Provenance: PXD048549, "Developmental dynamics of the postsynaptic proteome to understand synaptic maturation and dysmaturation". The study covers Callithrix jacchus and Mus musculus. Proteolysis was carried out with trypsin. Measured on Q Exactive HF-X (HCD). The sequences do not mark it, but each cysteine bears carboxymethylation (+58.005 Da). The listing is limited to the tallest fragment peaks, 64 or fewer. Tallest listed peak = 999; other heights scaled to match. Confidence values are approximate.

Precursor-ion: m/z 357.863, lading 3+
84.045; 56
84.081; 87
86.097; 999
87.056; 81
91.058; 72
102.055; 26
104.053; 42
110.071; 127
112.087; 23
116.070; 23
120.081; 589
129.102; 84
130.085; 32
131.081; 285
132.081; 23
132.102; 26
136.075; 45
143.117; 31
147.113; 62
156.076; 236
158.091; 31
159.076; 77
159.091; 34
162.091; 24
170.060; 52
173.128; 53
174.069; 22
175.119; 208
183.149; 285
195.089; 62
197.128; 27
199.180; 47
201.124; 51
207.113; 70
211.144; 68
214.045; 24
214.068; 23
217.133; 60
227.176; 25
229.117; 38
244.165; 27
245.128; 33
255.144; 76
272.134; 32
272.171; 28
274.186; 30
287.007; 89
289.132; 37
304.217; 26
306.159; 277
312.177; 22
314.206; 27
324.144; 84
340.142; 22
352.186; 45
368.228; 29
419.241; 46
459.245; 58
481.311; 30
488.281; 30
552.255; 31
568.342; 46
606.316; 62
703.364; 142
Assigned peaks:
| m/z | ion |
|---|---|
| 175.12 | y1 +R |
| 312.18 | y2 +H |
| 459.25 | y3 +F |
| 606.32 | y4 +F |
| 703.36 | y5 +P |
| 352.19 | y5 2+ |
| 159.08 | b2 +SA |
| 158.09 | y1-NH3 |
| 131.08 | a2 |
| 183.15 | int PI-CO |
| 211.14 | int PI |
| 217.13 | int PF-CO |
| 245.13 | int PF |
| 86.10 | Imm-L/I |
| 110.07 | Imm-H |
| 112.09 | Imm-R-NH3 |
| 120.08 | Imm-F |
Proposed sequence: SAPIPFFHR [0.85]; or another sequence or form [0.15]
PTMs: none
Molecular formula: C52H74N14O11
Calculated mass: 1070.5661 Da
Bonds covered: 6 of 8
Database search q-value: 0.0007
Termini: one end was not made by the enzyme
Stretches of unproven order: S1-A2, P3-I4